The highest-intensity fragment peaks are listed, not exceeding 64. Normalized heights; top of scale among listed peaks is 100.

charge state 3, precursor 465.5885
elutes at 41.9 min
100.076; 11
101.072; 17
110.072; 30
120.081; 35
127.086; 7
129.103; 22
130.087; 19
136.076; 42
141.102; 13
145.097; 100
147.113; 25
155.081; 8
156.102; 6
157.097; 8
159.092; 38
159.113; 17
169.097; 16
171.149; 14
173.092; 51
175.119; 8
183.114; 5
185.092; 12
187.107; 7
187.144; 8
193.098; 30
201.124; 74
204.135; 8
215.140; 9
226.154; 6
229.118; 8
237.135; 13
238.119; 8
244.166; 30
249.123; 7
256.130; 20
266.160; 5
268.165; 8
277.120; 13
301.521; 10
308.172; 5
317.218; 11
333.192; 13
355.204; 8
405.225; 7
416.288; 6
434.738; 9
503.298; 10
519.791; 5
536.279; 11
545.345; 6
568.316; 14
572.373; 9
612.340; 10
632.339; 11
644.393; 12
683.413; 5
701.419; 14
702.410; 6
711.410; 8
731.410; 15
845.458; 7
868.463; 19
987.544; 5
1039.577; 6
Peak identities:
m/z 147.113: y_1 +K
m/z 333.192: y_2 +W
m/z 503.298: y_4 +GL
m/z 632.339: y_5 +E
m/z 731.410: y_6 +V
m/z 868.463: y_7 +H
m/z 434.738: y_7^2
m/z 519.791: y_9^2 +AV
m/z 568.316: y_10^2 +P
m/z 173.092: b_2 +TA
m/z 129.103: y_1-H2O
m/z 130.087: y_1-NH3
m/z 155.081: b_2-H2O
m/z 145.097: a_2
m/z 238.119: int(ASP-H2O)
m/z 256.130: int(ASP)
m/z 268.165: int(PAV)
m/z 308.172: int(AVH)
m/z 405.225: int(PAVH)
m/z 110.072: imm H
m/z 159.092: imm W
Interpretation: TASPAVHVEGLWK
Probability: 99%
Lower-ranked matches: none close
Elemental formula: C64H99N17O18
Monoisotopic mass: 1393.7354 Da
Mass error: +5.9 ppm
Matched intensity: 44%
Backbone bonds with an ion: 9 of 12
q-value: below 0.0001
Stretches of unproven order: T1-A2, A5-V6, G10-L11

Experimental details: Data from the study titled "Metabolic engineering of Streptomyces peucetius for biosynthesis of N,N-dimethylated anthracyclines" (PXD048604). Species: Streptomyces peucetius subsp. caesius. Proteins were subjected to digestion with trypsin. For these measurements the instrument was Q Exactive HF and fragmentation was done by HCD.